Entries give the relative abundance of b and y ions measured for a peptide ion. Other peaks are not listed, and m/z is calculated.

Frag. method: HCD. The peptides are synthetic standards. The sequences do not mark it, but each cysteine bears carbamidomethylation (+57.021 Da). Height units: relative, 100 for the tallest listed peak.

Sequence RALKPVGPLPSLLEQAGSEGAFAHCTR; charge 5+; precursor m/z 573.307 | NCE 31
- 175.119 : 5 y1
- 276.167 : 4 y2
- 287.132 : 3 y4^2
- 322.650 : 2 y5^2
- 341.230 : 4 b3
- 396.185 : 6 y6^2
- 431.703 : 4 y7^2
- 436.197 : 16 y3
- 460.214 : 22 y8^2
- 466.806 : 15 b9^2
- 469.325 : 4 b4
- 515.332 : 2 b10^2
- 524.735 : 11 y9^2
- 557.670 : 3 b16^3
- 558.848 : 40 b11^2
- 568.251 : 15 y10^2
- 573.256 : 39 y4
- 596.762 : 62 y11^2
- 615.390 : 100 b12^2
- 632.280 : 46 y12^2
- 644.293 : 28 y5
- 665.446 : 5 b6
- 671.932 : 44 b13^2
- 696.310 : 10 y13^2
- 722.467 : 5 b7
- 736.453 : 22 b14^2
- 760.831 : 9 y14^2
- 791.362 : 24 y6
- 800.483 : 5 b15^2
- 817.373 : 2 y15^2
- 862.399 : 6 y7
- 919.420 : 18 y8
- 932.604 : 6 b9
- 1048.463 : 4 y9
- 1135.495 : 1 y10
- 1192.516 : 5 y11
- 1263.553 : 3 y12

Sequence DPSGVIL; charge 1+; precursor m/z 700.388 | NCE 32
- 213.087 : 9 b2
- 245.186 : 11 y2
- 300.119 : 10 b3
- 357.140 : 59 b4
- 456.209 : 100 b5
- 569.293 : 23 b6

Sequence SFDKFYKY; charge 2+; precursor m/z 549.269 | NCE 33
- 182.081 : 100 y1
- 235.108 : 34 b2
- 310.176 : 33 y2
- 350.135 : 14 b3
- 374.705 : 3 y5^2
- 432.219 : 8 y6^2
- 458.732 : 5 b7^2
- 473.239 : 15 y3
- 478.230 : 16 b4
- 505.753 : 14 y7^2
- 620.308 : 14 y4
- 625.298 : 35 b5
- 748.403 : 14 y5
- 788.361 : 32 b6
- 863.430 : 44 y6
- 1010.498 : 4 y7

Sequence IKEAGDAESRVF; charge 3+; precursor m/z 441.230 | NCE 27
- 166.086 : 15 y1
- 242.186 : 6 b2
- 265.155 : 2 y2
- 307.661 : 10 b6^2
- 343.179 : 3 b7^2
- 354.687 : 2 y6^2
- 371.229 : 3 b3
- 407.701 : 1 b8^2
- 421.256 : 7 y3
- 442.266 : 2 b4
- 499.287 : 4 b5
- 508.288 : 100 y4
- 529.267 : 5 b10^2
- 578.801 : 3 b11^2
- 604.799 : 23 y11^2
- 614.314 : 31 b6
- 637.330 : 52 y5
- 685.352 : 15 b7
- 708.367 : 12 y6
- 823.394 : 1 y7
- 880.416 : 2 y8
- 951.453 : 1 y9

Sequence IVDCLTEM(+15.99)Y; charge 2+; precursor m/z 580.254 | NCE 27
- 182.081 : 100 y1
- 213.160 : 37 b2
- 328.187 : 9 b3
- 329.117 : 44 y2
- 458.159 : 12 y3
- 488.217 : 14 b4
- 559.207 : 12 y4
- 601.301 : 7 b5
- 702.349 : 8 b6
- 831.392 : 23 b7
- 978.427 : 19 b8

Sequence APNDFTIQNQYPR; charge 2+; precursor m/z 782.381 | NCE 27
- 169.097 : 13 b2
- 175.119 : 10 y1
- 272.172 : 50 y2
- 398.167 : 33 b4
- 435.235 : 20 y3
- 545.235 : 13 b5
- 563.294 : 10 y4
- 646.283 : 10 b6
- 677.337 : 40 y5
- 746.863 : 97 y12^2
- 759.367 : 13 b7
- 805.395 : 73 y6
- 918.479 : 63 y7
- 1019.527 : 100 y8
- 1166.595 : 53 y9
- 1281.622 : 37 y10
- 1292.591 : 10 b11
- 1395.665 : 40 y11

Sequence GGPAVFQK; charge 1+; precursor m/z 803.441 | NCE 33
- 147.113 : 11 y1
- 212.103 : 34 b3
- 275.171 : 23 y2
- 283.140 : 100 b4
- 382.208 : 63 b5
- 422.240 : 87 y3
- 521.308 : 20 y4
- 529.277 : 22 b6
- 592.345 : 3 y5
- 657.336 : 6 b7
- 689.398 : 16 y6
- 746.420 : 2 y7

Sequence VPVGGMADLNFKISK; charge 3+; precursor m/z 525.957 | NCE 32
- 147.113 : 18 y1
- 197.128 : 50 b2
- 234.145 : 36 y2
- 347.229 : 23 y3
- 368.721 : 9 y6^2
- 425.263 : 23 y7^2
- 475.324 : 14 y4
- 482.777 : 5 y8^2
- 518.295 : 14 y9^2
- 583.816 : 5 y10^2
- 612.317 : 14 b7
- 622.392 : 18 y5
- 640.837 : 100 y12^2
- 690.371 : 41 y13^2
- 727.344 : 14 b8
- 736.435 : 32 y6
- 738.898 : 23 y14^2
- 849.519 : 14 y7
- 964.546 : 23 y8
- 1035.583 : 23 y9
- 1280.667 : 9 y12